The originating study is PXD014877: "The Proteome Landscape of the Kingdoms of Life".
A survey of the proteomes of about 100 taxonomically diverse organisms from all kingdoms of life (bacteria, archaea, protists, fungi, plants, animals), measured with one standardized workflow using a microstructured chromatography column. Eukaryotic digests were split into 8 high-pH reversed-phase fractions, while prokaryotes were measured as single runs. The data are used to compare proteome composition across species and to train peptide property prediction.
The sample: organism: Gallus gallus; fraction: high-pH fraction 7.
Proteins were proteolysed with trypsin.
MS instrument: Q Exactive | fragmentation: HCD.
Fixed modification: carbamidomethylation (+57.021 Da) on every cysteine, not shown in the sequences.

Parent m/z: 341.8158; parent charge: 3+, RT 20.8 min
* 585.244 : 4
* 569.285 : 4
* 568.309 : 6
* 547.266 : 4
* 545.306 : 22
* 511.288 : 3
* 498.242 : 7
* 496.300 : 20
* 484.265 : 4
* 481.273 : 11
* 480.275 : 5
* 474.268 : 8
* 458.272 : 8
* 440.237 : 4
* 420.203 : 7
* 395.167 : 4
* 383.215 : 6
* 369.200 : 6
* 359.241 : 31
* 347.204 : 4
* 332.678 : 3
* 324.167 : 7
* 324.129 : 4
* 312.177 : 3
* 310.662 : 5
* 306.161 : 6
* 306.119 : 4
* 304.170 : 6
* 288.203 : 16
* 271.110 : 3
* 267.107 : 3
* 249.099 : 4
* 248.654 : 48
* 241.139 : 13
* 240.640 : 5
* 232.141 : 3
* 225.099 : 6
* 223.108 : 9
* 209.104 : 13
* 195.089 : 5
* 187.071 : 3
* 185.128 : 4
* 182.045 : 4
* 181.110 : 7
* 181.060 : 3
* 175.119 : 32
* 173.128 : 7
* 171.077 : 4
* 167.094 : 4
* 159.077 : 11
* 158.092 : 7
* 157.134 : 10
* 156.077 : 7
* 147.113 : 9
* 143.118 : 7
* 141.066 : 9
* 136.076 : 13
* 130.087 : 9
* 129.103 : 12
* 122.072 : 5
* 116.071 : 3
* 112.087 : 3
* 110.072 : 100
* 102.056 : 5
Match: SYCEHTAR (prob. 0.85)
Mods: only the fixed ones
Monoisotopic mass: 1022.4240 Da
Precursor mass error: +1.6 ppm
Bonds covered: 3 of 7
Ions assigned:
- 102.056: immonium E
- 110.072: immonium H
- 112.087: immonium R-NH3
- 136.076: immonium Y
- 158.092: y1-NH3+
- 175.119: y1+
- 223.108: a2+
- 347.204: y3+
- 484.265: y4+